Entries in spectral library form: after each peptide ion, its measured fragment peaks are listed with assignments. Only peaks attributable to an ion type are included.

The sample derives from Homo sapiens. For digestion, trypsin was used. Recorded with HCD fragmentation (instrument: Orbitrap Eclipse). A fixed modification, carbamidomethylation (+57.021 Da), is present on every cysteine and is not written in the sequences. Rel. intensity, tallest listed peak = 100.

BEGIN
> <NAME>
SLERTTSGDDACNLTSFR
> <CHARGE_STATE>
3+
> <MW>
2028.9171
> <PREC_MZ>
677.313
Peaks
133.043 28.1 imm C(cam)
173.128 47.3 a_2
175.119 14.5 y_1
201.123 15.2 b_2
409.220 41.4 y_3
449.218 15.5 y_7^2+
510.268 100.0 y_4
531.742 15.9 b_10^2+
623.356 36.0 y_5
688.360 16.0 b_6
720.360 12.5 y_6-NH3
737.394 74.0 y_6
880.402 15.9 y_7-NH3
897.428 59.2 y_7
947.445 25.5 b_9
1062.473 68.1 b_10
1133.507 56.4 b_11
END
How sure: 99%

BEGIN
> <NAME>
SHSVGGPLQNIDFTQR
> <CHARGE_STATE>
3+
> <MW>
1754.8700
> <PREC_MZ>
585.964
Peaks
175.118 21.9 y_1
225.098 28.0 b_2
311.651 46.0 b_7^2+
390.209 26.6 y_6^2+
432.223 23.0 b_9^2+
525.242 49.4 b_6
551.295 28.7 y_4
649.296 26.3 y_5-NH3
666.323 100.0 y_5
735.376 40.3 b_8
893.451 68.1 y_7
END
How sure: 99%

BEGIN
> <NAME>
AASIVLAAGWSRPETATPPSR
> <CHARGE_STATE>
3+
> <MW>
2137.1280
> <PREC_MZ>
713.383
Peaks
143.081 5.2 b_2
173.128 4.9 internal SI-CO
175.119 3.6 y_1
201.123 3.5 internal SI
212.103 9.6 b_3-H2O
230.114 13.7 b_3
300.193 4.4 internal SIV
315.203 5.8 a_4
325.188 15.9 b_4-H2O
343.199 10.9 b_4
371.230 4.5 internal ASIV
414.271 5.2 a_5
424.257 9.6 b_5-H2O
439.231 4.6 y_4-NH3
442.268 6.7 b_5
456.261 6.3 y_4
537.341 8.1 b_6-H2O
555.354 3.5 b_6
556.298 6.7 y_10^2+
599.816 8.7 y_11^2+
692.855 14.0 y_12^2+
721.366 59.0 y_13^2+
729.390 4.1 y_7
756.884 61.9 y_14^2+
792.403 79.8 y_15^2+
839.936 3.5 y_16-H2O^2+
848.946 100.0 y_16^2+
898.480 71.9 y_17^2+
955.021 7.4 y_18^2+
955.497 22.2 y_9
998.540 14.6 y_19^2+
END
How sure: 99%